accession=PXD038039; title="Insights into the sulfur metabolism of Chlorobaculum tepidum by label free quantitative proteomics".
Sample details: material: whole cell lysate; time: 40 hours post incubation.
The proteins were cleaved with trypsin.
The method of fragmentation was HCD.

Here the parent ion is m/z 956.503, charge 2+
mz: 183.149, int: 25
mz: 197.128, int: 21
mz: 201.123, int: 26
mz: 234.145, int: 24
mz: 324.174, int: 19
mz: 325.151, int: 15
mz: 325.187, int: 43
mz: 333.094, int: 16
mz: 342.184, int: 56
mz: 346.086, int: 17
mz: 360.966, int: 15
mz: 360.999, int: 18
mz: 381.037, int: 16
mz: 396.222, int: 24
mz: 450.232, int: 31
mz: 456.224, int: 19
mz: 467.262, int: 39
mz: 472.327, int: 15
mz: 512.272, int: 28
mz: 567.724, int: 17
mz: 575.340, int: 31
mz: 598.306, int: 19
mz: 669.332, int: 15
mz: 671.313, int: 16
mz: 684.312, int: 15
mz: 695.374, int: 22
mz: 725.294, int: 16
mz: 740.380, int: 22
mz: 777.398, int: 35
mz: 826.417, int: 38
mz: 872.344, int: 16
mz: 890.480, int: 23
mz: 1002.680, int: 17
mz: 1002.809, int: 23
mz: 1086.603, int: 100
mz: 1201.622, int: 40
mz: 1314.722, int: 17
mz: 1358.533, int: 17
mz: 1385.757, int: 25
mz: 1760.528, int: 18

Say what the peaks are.
- y2 +SK, 234.15
- y5 +IDL, 575.34
- y7 +SD, 777.40
- y8 +L, 890.48
- y10 +PV, 1086.60
- y11 +D, 1201.62
- y12 +I, 1314.72
- y13 +A, 1385.76
- b3 +MPL, 342.18
- b4 +N, 456.22
- b6 +AA, 598.31
- b8 +ID, 826.42
- b3-H2O, 324.17
- internal-PV, 197.13
- internal-LS, 201.12
- internal-PLN, 325.19
- internal-PLNA, 396.22
- internal-PLNAA, 467.26
- internal-PVLSD, 512.27

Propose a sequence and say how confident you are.
MPLNAAIDPVLSDIDLSK - 90%

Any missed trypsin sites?
No missed cleavages.

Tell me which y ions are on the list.
y2, y5, y7, y8, y10, y11, y12 and y13.

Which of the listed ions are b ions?
b3, b4, b6 and b8.